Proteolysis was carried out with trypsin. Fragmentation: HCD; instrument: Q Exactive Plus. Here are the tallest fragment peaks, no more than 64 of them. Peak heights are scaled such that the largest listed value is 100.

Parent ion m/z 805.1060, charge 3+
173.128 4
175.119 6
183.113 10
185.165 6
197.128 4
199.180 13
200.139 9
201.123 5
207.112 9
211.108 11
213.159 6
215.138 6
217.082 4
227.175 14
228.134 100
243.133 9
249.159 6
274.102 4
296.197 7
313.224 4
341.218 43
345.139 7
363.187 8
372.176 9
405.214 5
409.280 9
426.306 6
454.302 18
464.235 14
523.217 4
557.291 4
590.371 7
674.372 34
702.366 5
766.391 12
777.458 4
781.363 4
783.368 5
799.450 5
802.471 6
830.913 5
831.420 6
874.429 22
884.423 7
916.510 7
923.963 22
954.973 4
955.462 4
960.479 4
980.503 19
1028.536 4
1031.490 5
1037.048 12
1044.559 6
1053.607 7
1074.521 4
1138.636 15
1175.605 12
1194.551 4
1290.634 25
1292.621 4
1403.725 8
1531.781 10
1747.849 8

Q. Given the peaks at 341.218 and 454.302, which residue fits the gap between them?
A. The two peaks differ by 113.084; this matches leucine or isoleucine (L/I), residue mass 113.084.

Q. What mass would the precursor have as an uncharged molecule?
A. 2412.296 Da, where the mass equals 3 times (m/z − 1.00728).

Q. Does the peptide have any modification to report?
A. No modification to report.

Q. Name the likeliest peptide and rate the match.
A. LNIIIVSEGAIDMQNKPITSEK (99%)

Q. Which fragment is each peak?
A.
ion	m/z
y3 +SEK	363.187
y4 +T	464.235
y6 +PI	674.372
y7 +K	802.471
y8 +N	916.510
y9 +Q	1044.559
y10 +M	1175.605
y11 +D	1290.634
y12 +I	1403.725
y12^2	702.366
y14 +GA	1531.781
y14^2	766.391
y15^2 +E	830.913
y16 +S	1747.849
y16^2	874.429
y17^2 +V	923.963
y18^2 +I	980.503
y19^2 +I	1037.048
b2 +LN	228.134
b3 +I	341.218
b4 +I	454.302
y19-NH3^2	1028.536
b2-NH3	211.108
a2	200.139
a3	313.224
a4	426.306
internal-IV-CO	185.165
internal-IT-H2O	197.128
internal-II-CO	199.180
internal-IV	213.159
internal-IT	215.138
internal-SE	217.082
internal-II	227.175
internal-SEG	274.102
internal-SEGA	345.139
y15^2 13C	831.420

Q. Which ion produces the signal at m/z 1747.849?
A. m/z: 1747.849 | Ion: y16 | Description: the last 16 residues (SEGAIDMQNKPITSEK), charge 1+

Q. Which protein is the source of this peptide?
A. ATP-dependent 6-phosphofructokinase, platelet type (Pfkp, Q9WUA3), residues 265 to 286.